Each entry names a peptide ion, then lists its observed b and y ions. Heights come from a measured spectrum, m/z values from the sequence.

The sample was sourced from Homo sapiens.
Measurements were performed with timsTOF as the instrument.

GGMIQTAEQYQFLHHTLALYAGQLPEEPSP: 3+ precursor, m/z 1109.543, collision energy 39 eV
246.09 / 28 <b3>
300.16 / 100 <y3>
359.17 / 37 <b4>
429.20 / 72 <y4>
588.28 / 25 <b6>
655.29 / 74 <y6>
659.32 / 82 <b7>
768.38 / 64 <y7>
788.36 / 53 <b8>
896.44 / 47 <y8>
916.42 / 39 <b9>
953.46 / 22 <y9>
978.48 / 45 <b17²⁺>
1024.49 / 62 <y10>
1070.54 / 85 <b19²⁺>
1152.07 / 31 <b20²⁺>
1187.56 / 46 <y11>
1187.59 / 66 <b21²⁺>
1280.13 / 53 <b23²⁺>
1336.67 / 82 <b24²⁺>
1420.70 / 47 <y25²⁺>
1449.72 / 40 <b26²⁺>
1484.73 / 27 <y26²⁺>
1484.76 / 43 <y14>
1514.24 / 28 <b27²⁺>
1606.79 / 42 <y28²⁺>

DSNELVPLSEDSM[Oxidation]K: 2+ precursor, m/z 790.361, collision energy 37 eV
294.15 / 31 <y2>
317.11 / 28 <b3>
381.18 / 8 <y3>
446.15 / 77 <b4>
496.21 / 13 <y4>
559.24 / 52 <b5>
625.25 / 8 <y5>
658.30 / 37 <b6>
712.28 / 22 <y6>
755.36 / 10 <b7>
825.37 / 7 <y7>
868.44 / 10 <b8>
922.42 / 100 <y8>
1021.49 / 43 <y9>
1134.57 / 10 <y10>
1263.61 / 11 <y11>
1286.57 / 9 <b12>
1377.66 / 10 <y12>

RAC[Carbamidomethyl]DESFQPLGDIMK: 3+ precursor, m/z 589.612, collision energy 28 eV
360.14 / 69 <b6²⁺>
387.21 / 46 <y7²⁺>
388.18 / 83 <b3>
563.29 / 53 <y5>
632.25 / 100 <b5>
719.28 / 35 <b6>
773.42 / 34 <y7>
866.35 / 52 <b7>
901.48 / 35 <y8>
994.40 / 32 <b8>
1048.55 / 48 <y9>

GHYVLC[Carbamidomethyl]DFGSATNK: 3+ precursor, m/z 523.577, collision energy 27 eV
261.16 / 19 <y2>
358.15 / 76 <b3>
362.20 / 34 <y3>
423.18 / 49 <b7²⁺>
433.24 / 58 <y4>
457.22 / 93 <b4>
520.27 / 71 <y5>
570.30 / 52 <b5>
577.29 / 100 <y6>
604.26 / 34 <b11²⁺>
724.36 / 44 <y7>
730.33 / 33 <b6>
839.39 / 40 <y8>
845.36 / 55 <b7>
999.42 / 15 <y9>

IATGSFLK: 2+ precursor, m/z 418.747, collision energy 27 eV
260.20 / 34 <y2>
407.27 / 27 <y3>
494.30 / 24 <y4>
551.32 / 53 <y5>
652.37 / 72 <y6>
723.40 / 100 <y7>

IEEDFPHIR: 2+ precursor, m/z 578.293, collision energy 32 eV
243.13 / 19 <b2>
288.20 / 27 <y2>
372.18 / 25 <b3>
425.26 / 13 <y3>
487.20 / 14 <b4>
522.31 / 100 <y4>
634.27 / 17 <b5>
669.38 / 58 <y5>
784.41 / 28 <y6>
868.38 / 18 <b7>
913.45 / 41 <y7>
981.47 / 16 <b8>
1042.50 / 29 <y8>

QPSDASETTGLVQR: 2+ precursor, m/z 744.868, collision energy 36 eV
515.33 / 20 <y4>
572.35 / 100 <y5>
673.40 / 21 <y6>
774.45 / 37 <y7>
903.49 / 29 <y8>
990.52 / 13 <y9>
1176.59 / 50 <y11>

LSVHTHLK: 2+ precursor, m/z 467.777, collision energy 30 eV
201.12 / 44 <b2>
260.20 / 34 <y2>
397.26 / 15 <y3>
437.25 / 33 <b4>
498.30 / 68 <y4>
538.30 / 41 <b5>
635.36 / 90 <y5>
675.36 / 100 <b6>
734.43 / 35 <y6>
788.44 / 31 <b7>
821.46 / 72 <y7>

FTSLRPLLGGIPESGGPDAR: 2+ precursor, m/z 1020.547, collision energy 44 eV
246.16 / 48 <y2>
515.26 / 44 <y5>
605.34 / 77 <b5>
659.31 / 28 <y7>
788.35 / 100 <y8>
1155.69 / 41 <b11>

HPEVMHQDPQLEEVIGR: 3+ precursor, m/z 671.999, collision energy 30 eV
232.14 / 21 <y2>
345.22 / 57 <y3>
366.17 / 44 <b6²⁺>
444.29 / 11 <y4>
463.23 / 34 <b4>
487.71 / 53 <b8²⁺>
520.79 / 56 <y9²⁺>
536.24 / 43 <b9²⁺>
573.34 / 27 <y5>
594.27 / 22 <b5>
600.27 / 23 <b10²⁺>
642.33 / 26 <y11²⁺>
656.81 / 19 <b11²⁺>
702.38 / 26 <y6>
710.86 / 100 <y12²⁺>
721.33 / 55 <b12²⁺>
731.33 / 27 <b6>
815.46 / 20 <y7>
890.44 / 39 <y15²⁺>
891.93 / 48 <b15²⁺>
938.96 / 43 <y16²⁺>
943.52 / 28 <y8>
974.41 / 18 <b8>
1040.57 / 24 <y9>
1155.60 / 26 <y10>
1283.66 / 16 <y11>

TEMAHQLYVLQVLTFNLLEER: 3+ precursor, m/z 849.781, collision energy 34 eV
304.16 / 70 <y2>
433.18 / 36 <b4>
433.20 / 45 <y3>
537.26 / 58 <b9²⁺>
546.29 / 91 <y4>
593.80 / 66 <b10²⁺>
657.83 / 64 <b11²⁺>
659.37 / 44 <y5>
681.37 / 24 <y11²⁺>
698.29 / 60 <b6>
707.36 / 89 <b12²⁺>
763.91 / 36 <b13²⁺>
773.42 / 36 <y6>
811.38 / 44 <b7>
814.43 / 67 <b14²⁺>
920.48 / 56 <y7>
944.98 / 39 <b16²⁺>
974.44 / 49 <b8>
1001.53 / 48 <b17²⁺>
1021.53 / 44 <y8>
1058.07 / 100 <b18²⁺>
1058.08 / 34 <y17²⁺>
1073.51 / 41 <b9>
1122.59 / 56 <b19²⁺>
1134.62 / 19 <y9>
1186.59 / 45 <b10>
1314.65 / 31 <b11>
1361.74 / 46 <y11>